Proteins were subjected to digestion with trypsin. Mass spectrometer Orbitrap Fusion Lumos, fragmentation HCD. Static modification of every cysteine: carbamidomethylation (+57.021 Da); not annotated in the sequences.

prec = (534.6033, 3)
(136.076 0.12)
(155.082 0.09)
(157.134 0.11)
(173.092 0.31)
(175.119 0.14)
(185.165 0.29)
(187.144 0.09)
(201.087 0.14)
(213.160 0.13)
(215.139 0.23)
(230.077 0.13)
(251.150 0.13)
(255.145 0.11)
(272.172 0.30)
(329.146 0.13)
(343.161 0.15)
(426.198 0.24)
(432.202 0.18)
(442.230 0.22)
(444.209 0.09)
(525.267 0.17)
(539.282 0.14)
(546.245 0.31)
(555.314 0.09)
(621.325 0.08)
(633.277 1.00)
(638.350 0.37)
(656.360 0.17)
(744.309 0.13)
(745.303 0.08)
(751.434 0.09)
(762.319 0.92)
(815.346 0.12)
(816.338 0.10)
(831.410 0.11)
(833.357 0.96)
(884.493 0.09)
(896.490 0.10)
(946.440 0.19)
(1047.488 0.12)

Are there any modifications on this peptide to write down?
No reportable modification.

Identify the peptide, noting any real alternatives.
1. IVNDLTIAESNCPR, probability 99%

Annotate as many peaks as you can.
633.277 y5
833.357 y7
762.319 y6
638.350 b6-18
173.092 int(AE-28)
546.245 y4
272.172 y2
185.165 a2
215.139 int(LT)
442.230 b4
946.440 y8
432.202 y3
656.360 b6
343.161 int(NDL)
201.087 int(AE)
175.119 y1
744.309 y6-18
213.160 b2
329.146 int(VND)
230.077 int(ND)
1047.488 y9
815.346 y7-18
255.145 y2-17
444.209 int(NDLT)
555.314 b5
751.434 b7-18
187.144 int(LT-28)

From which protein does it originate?
Collagen alpha-3(VI) chain (COL6A3, P12111), residues 2428 to 2441.